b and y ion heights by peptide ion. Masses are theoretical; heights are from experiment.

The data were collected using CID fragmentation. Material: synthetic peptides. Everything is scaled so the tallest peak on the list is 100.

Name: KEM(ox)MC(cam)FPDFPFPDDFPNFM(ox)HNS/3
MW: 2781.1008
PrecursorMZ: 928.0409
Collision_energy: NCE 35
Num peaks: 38
357.152 2 y(3)
431.679 4 y(7)²⁺
504.187 2 y(4)
505.213 4 y(8)²⁺
601.738 7 b(9)²⁺
650.264 13 b(10)²⁺
651.255 9 y(5)
668.767 100 y(11)²⁺
696.251 9 b(5)
723.798 27 b(11)²⁺
742.301 4 y(12)²⁺
765.298 9 y(6)
772.325 7 b(12)²⁺
790.827 91 y(13)²⁺
829.838 7 b(13)²⁺
843.320 40 b(6)
862.351 53 y(7)
864.362 33 y(14)²⁺
887.352 11 b(14)²⁺
940.373 4 b(7)
960.886 20 b(15)²⁺
970.401 42 y(16)²⁺
1009.420 16 y(8)
1043.936 7 y(17)²⁺
1055.400 11 b(8)
1066.434 4 b(17)²⁺
1123.951 2 y(18)²⁺
1124.447 9 y(9)
1139.968 7 b(18)²⁺
1189.471 2 y(19)²⁺
1202.468 44 b(9)
1213.485 2 b(19)²⁺
1239.474 7 y(10)
1282.015 4 b(20)²⁺
1336.526 42 y(11)
1446.589 31 b(11)
1483.595 4 y(12)
1580.647 4 y(13)

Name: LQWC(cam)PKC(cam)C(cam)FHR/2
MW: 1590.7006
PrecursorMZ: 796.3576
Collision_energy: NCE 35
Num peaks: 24
242.150 8 b(2)
312.178 3 y(2)
428.229 8 b(3)
454.205 3 y(6)²⁺
459.246 3 y(3)
502.731 13 y(7)²⁺
567.238 2 b(8)²⁺
582.747 17 y(8)²⁺
588.260 9 b(4)
619.277 10 y(4)
640.772 1 b(9)²⁺
675.786 71 y(9)²⁺
685.313 3 b(5)
709.302 3 b(10)²⁺
739.816 6 y(10)²⁺
779.308 69 y(5)
813.408 1 b(6)
907.403 4 y(6)
973.438 3 b(7)
1004.455 100 y(7)
1133.469 3 b(8)
1164.486 25 y(8)
1350.565 19 y(9)
1417.596 15 b(10)

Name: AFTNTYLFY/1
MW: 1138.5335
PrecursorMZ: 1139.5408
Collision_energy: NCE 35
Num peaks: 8
535.251 6 b(5)
605.297 5 y(4)
698.314 26 b(6)
706.345 2 y(5)
811.398 55 b(7)
820.388 3 y(6)
921.435 6 y(7)
958.467 100 b(8)

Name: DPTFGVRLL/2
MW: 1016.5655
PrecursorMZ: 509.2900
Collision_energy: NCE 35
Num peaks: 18
213.087 5 b(2)
245.186 5 y(2)
314.135 14 b(3)
352.726 6 y(6)²⁺
387.201 9 b(7)²⁺
401.287 17 y(3)
403.250 18 y(7)²⁺
443.743 32 b(8)²⁺
451.777 16 y(8)²⁺
461.203 14 b(4)
500.355 77 y(4)
518.225 5 b(5)
557.377 100 y(5)
617.293 10 b(6)
704.445 32 y(6)
773.394 10 b(7)
805.493 12 y(7)
886.478 9 b(8)